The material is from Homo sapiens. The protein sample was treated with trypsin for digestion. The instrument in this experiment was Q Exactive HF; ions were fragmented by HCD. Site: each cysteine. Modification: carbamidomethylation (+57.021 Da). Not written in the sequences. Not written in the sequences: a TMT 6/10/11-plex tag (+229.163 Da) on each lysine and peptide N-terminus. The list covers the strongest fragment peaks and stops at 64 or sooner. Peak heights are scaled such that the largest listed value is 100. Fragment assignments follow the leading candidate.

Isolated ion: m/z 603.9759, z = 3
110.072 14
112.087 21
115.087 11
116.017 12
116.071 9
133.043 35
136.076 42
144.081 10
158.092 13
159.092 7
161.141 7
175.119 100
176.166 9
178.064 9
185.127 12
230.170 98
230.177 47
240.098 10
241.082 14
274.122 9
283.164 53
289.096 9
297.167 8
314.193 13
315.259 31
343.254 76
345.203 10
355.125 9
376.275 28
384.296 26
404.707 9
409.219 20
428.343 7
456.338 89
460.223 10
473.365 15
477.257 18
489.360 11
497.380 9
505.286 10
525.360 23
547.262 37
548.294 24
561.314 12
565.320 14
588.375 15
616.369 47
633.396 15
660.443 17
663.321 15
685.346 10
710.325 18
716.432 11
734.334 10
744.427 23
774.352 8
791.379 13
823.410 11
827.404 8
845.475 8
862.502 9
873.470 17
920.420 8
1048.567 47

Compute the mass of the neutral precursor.
Neutral mass = 3 × (m/z − 1.00728) = 1808.906 Da.

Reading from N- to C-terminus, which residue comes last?
Arginine, written R.

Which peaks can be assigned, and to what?
175.12,y1+
230.17,tag ion
456.34,b2+
343.25,b1+
283.16,y4++
616.37,b3+
136.08,imm. Y
133.04,imm. C(cam)
315.26,a1+
548.29,y4-NH3+
744.43,b4+
112.09,imm. R-NH3
477.26,y3-NH3+
873.47,b5+
663.32,y5-NH3+
588.38,a3+
565.32,y4+
314.19,y2-NH3+
158.09,y1-NH3+
791.38,y6-NH3+
716.43,a4+
734.33,y11++
460.22,y7-H2O++
404.71,y6++
289.10,CQ internal
274.12,LC internal
920.42,y7-NH3+
845.48,a5+
428.34,a2+

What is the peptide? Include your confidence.
ILCQEEQDAYRR, 99%

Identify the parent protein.
Lys-63-specific deubiquitinase BRCC36 (BRCC3, P46736), residues 238 to 249.

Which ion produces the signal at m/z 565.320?
You are looking at y4+ at m/z 565.320, which corresponds to the last 4 residues (AYRR), charge 1+.

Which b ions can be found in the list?
b1, b2, b3, b4 and b5.

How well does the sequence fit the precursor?
Calculation gives m/z 603.9754, hence an error of +0.9 ppm.